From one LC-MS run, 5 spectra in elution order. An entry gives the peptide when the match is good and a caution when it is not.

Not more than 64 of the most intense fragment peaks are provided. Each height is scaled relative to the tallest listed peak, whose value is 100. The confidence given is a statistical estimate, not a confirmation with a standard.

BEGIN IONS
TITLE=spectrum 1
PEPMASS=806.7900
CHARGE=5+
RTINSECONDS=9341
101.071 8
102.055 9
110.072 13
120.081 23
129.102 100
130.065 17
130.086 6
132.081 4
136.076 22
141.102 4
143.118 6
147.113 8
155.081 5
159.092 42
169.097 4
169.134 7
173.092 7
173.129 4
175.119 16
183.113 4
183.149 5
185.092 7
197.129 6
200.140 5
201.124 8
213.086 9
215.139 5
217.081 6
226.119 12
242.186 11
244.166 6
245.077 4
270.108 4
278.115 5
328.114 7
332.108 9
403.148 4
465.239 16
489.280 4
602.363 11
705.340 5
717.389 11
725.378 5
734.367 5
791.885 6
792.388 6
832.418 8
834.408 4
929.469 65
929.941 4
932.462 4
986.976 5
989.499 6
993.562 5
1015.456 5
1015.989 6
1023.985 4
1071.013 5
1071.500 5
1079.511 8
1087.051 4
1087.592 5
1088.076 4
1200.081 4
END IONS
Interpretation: LKPPVHYN(deam)GPSKAGYVDFENGQWATDDIPDDLNSIR [30%]; LKPPVHYNGPSKAGYVDFEN(deam)GQWATDDIPDDLNSIR [25%]
Fragment annotation, taking the likeliest candidate: y(1) 175.119, y(4) 489.280, y(5) 602.363, y(6) 717.389, y(7) 832.418, y(8) 929.469, y(8)²⁺ 465.239, b(2) 242.186, int. N(deam)GP 270.108, int. PDD 328.114, int. TDD 332.108, int. ATDD 403.148, immonium Q 101.071, immonium E 102.055, immonium H 110.072, immonium F 120.081, immonium Y 136.076, immonium W 159.092

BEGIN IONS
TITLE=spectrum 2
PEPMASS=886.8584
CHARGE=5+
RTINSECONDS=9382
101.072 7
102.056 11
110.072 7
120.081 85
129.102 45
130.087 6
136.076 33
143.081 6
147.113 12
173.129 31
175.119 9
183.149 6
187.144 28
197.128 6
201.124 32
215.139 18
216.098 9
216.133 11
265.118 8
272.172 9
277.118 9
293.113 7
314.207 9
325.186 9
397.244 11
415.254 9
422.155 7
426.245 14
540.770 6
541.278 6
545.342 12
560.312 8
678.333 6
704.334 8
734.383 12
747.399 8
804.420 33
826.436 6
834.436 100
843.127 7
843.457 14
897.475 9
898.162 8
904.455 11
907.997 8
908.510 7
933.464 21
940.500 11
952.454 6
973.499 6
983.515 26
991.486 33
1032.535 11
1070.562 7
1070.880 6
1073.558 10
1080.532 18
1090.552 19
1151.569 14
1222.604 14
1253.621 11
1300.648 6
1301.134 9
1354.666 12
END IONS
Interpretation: TLSKKEQEELKKKEDEKAAAEIYEEFLAAFEGSDGNKVK [90%]
Fragment annotation: y(1) 147.113, y(5) 545.342, y(7) 747.399, y(8) 804.420, y(9) 933.464, y(10) 1080.532, y(10)²⁺ 540.770, y(11) 1151.569, y(12) 1222.604, y(17)²⁺ 952.454, b(2) 215.139, b(15)²⁺ 907.997, b(22)³⁺ 843.127, b(23)³⁺ 897.475, b(24)³⁺ 940.500, b(25)³⁺ 983.515, b(26)³⁺ 1032.535, y(1)-H2O 129.102, y(1)-NH3 130.087, b(2)-H2O 197.128, a(2) 187.144, int. AA 143.081, int. LS-CO 173.129, int. LS 201.124, int. SK 216.133, int. YE-CO 265.118, int. EF 277.118, int. YE 293.113, int. YEE 422.155, immonium Q 101.072, immonium E 102.056, immonium F 120.081, immonium Y 136.076, b(22)³⁺ M+1 843.457

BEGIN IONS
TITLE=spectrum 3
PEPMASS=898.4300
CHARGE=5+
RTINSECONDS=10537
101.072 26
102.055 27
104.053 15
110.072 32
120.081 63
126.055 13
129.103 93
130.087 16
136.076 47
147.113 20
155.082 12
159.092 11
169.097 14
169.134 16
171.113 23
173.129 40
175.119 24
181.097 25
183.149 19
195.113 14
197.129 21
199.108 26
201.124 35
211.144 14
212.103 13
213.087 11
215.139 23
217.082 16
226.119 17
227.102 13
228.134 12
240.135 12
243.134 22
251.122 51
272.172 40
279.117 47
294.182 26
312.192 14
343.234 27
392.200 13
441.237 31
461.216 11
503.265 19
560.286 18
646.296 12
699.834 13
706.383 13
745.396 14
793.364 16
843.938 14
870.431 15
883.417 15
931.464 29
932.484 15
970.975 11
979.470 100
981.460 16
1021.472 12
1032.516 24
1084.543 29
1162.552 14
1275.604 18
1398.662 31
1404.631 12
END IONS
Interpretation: SLFGDDEKETGEESEIIPTLEPLPPHEVPGHQSVFMNEPR with an M+1 precursor [60%]
Fragment annotation: y(1) 175.119, y(2) 272.172, y(5) 646.296, y(6) 793.364, y(8) 979.470, y(12) 1398.662, y(12)²⁺ 699.834, y(19)²⁺ 1084.543, b(2) 201.124, a(2) 173.129, int. IPT-H2O 294.182, int. IPT 312.192, int. PTLE 441.237, int. PPHE 461.216, int. PPHEV 560.286, immonium Q 101.072, immonium E 102.055, immonium M 104.053, immonium H 110.072, immonium F 120.081

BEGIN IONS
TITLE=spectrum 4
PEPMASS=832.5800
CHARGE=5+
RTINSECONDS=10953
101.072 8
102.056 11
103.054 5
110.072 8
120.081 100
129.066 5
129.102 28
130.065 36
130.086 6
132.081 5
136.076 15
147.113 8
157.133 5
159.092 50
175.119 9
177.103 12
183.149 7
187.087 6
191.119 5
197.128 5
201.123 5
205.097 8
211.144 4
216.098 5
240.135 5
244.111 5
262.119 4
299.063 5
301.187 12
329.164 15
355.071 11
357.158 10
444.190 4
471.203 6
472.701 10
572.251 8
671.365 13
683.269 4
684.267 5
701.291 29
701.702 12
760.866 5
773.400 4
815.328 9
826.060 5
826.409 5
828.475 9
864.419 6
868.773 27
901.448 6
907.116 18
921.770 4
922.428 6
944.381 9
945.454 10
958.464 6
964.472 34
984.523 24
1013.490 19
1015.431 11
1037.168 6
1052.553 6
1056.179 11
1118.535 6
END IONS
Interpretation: (ac)-M(ox)C(cam)INTEWGAFGDDGSLEDIRTEFDREIDRGSLNPGK [90%]
Fragment annotation: y(1) 147.113, y(3) 301.187, y(8) 828.475, y(12)²⁺ 671.365, y(18)³⁺ 701.702, y(23)³⁺ 868.773, y(24)³⁺ 907.116, y(25)³⁺ 945.454, y(26)³⁺ 964.472, y(27)³⁺ 1013.490, y(28)³⁺ 1037.168, y(29)³⁺ 1056.179, y(1)-H2O 129.102, y(1)-NH3 130.086, int. GA-CO 101.072, int. GA 129.066, int. FG-CO 177.103, int. SL 201.123, int. FG 205.097, int. NT 216.098, int. EWGA 444.190, immonium E 102.056, immonium F 120.081, immonium W 159.092

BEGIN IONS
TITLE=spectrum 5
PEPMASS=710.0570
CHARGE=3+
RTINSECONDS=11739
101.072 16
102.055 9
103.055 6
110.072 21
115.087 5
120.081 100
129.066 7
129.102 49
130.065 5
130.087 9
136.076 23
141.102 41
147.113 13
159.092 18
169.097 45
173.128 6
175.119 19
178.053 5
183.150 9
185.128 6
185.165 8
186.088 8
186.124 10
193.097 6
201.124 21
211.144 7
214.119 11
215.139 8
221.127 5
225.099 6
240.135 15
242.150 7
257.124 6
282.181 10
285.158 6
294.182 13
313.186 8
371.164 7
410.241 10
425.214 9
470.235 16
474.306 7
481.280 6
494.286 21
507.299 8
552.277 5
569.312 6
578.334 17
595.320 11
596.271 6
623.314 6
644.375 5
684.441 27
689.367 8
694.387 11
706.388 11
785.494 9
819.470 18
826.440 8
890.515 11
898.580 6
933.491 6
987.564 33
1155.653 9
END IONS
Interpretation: AGQNVVLSGFPAPALQANVFK [99%]
Fragment annotation: y(1) 147.113, y(2) 294.182, y(4) 507.299, y(5) 578.334, y(6) 706.388, y(7) 819.470, y(7)²⁺ 410.241, y(8) 890.515, y(9) 987.564, y(9)²⁺ 494.286, y(11) 1155.653, b(2) 129.066, b(3) 257.124, b(4) 371.164, b(5) 470.235, b(6) 569.312, b(9) 826.440, y(1)-H2O 129.102, y(1)-NH3 130.087, y(6)-NH3 689.367, b(6)-NH3 552.277, a(2) 101.072, int. PA-CO 141.102, int. PA 169.097, int. AL 185.128, int. GQ 186.088, int. NV-CO 186.124, int. NV 214.119, int. APA 240.135, int. LQ 242.150, int. PAL 282.181, int. ANV 285.158, int. NVV 313.186, int. PALQA 481.280, int. PALQAN 595.320, immonium F 120.081
Likely also present: ISHGEVLEWQKTFEEKLTPLLSVR, charge 4, m/z 710.64; its peaks: y(1) 175.119, b(2) 201.124, y(4) 474.306, b(6) 623.314, y(6) 684.441, y(7) 785.494

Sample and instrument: Organism(s): Homo sapiens. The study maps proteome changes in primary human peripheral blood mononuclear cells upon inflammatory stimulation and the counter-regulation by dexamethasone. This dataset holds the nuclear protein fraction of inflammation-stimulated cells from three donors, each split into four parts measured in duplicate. Recorded for this sample: material: peripheral blood mononuclear cells; treatment: inflammatory stimulation; extract: nuclear proteins; method: Q Exactive LC-MS/MS. Protease for the digest: trypsin. The spectra were recorded with HCD fragmentation.